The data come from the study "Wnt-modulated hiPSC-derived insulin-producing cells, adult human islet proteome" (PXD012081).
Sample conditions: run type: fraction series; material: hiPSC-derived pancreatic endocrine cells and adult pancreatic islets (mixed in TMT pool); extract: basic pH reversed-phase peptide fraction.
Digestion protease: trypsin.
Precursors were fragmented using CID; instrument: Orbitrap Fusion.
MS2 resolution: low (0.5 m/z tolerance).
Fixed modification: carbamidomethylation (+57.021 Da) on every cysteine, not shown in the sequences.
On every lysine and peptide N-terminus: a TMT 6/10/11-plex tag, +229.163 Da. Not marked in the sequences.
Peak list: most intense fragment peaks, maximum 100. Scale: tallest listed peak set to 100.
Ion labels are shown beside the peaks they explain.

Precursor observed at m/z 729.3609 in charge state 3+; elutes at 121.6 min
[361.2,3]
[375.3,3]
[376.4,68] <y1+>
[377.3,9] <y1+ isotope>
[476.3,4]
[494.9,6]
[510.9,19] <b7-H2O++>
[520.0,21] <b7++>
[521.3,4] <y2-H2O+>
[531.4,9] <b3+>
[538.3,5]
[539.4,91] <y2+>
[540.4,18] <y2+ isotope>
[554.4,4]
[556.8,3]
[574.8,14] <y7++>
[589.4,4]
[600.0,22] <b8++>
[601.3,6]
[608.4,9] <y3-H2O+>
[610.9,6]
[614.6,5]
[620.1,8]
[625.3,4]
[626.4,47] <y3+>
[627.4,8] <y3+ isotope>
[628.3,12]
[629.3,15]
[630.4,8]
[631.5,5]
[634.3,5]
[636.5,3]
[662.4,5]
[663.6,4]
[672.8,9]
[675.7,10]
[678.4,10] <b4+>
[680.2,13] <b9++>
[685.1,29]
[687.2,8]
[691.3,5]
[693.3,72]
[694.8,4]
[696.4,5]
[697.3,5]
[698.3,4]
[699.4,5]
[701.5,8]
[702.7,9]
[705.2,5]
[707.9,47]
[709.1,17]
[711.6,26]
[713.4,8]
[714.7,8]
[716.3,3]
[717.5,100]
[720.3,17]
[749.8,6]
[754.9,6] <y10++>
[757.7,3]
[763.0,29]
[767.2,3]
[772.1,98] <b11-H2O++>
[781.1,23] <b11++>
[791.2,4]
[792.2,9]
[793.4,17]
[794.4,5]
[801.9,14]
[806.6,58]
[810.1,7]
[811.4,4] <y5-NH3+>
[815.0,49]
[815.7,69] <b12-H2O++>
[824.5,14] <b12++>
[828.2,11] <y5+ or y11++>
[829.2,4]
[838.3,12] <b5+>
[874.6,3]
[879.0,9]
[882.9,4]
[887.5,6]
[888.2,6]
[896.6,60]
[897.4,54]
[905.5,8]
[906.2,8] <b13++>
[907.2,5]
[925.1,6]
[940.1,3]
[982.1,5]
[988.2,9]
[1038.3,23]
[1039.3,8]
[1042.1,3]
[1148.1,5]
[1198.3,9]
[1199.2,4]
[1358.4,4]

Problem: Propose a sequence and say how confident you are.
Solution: {"TSLFCSLCCTTSYK": 0.99}

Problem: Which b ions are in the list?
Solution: b3, b4, b5, b7, b8, b9, b11, b12 and b13.

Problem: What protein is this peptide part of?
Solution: Zinc finger MYM-type protein 3 (ZMYM3, Q14202), residues 520 to 533.